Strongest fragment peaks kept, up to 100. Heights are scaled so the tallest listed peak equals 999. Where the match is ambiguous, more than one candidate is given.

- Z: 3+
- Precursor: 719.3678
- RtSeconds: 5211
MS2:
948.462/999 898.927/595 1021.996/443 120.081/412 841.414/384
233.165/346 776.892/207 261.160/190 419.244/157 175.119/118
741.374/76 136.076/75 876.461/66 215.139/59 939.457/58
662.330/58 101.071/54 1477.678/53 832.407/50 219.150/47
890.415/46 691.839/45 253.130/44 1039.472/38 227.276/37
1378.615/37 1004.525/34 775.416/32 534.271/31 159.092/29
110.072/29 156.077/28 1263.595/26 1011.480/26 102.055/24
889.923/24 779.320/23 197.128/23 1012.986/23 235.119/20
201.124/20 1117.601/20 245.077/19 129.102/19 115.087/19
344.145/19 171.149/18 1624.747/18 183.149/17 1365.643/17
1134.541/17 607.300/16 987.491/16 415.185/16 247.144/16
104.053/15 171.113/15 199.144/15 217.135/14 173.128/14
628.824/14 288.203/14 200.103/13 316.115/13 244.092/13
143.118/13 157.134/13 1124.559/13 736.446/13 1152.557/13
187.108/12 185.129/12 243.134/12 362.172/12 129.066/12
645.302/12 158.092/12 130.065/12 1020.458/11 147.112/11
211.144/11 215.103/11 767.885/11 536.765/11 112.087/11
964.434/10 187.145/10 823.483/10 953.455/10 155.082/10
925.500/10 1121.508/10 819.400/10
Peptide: IFVDEAVNELQTIQDMLR with a sodium ion in place of a proton (+21.982 Da) (unlocalised)
Assignment confidence: 90%
Observed mass: 2155.082 Da
Annotation: y16 2+ (948.46), y15 2+ (898.93), y17 2+ (1022.00), immonium F (120.08), y14 2+ (841.41), a2 (233.17), y13 2+ (776.89), b2 (261.16), y3 (419.24), y1 (175.12), y12 2+ (741.37), y7 (876.46), internal TI (215.14), y16-H2O 2+ (939.46), y5 (662.33), immonium Q (101.07), y14-H2O 2+ (832.41), internal FV-CO (219.15), y15-NH3 2+ (890.42), y11 2+ (691.84), b9 (1039.47), y8 (1004.53), y6 (775.42), y4 (534.27), b11-NH3 (1263.60), a9 (1011.48), immonium E (102.06), y15-H2O 2+ (889.92), internal TI-H2O (197.13), y17-H2O 2+ (1012.99), y9 (1117.60), internal DE (245.08), internal VDE (344.15), y11-NH3 (1365.64), b10-H2O (1134.54), y8-NH3 (987.49), internal VDEA (415.19), internal FV (247.14), immonium M (104.05), internal AV (171.11), y2 (288.20), internal DEA (316.12), internal QD (244.09), internal AV-CO (143.12), a10 (1124.56), b10 (1152.56), internal VD-CO (187.11), internal FVD (362.17), y5-NH3 (645.30), y1-NH3 (158.09), internal VD (215.10), y13-H2O 2+ (767.89), immonium R-NH3 (112.09), internal TI-CO (187.15)

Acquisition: Peptides were produced with trypsin as the protease. Frag. method: HCD.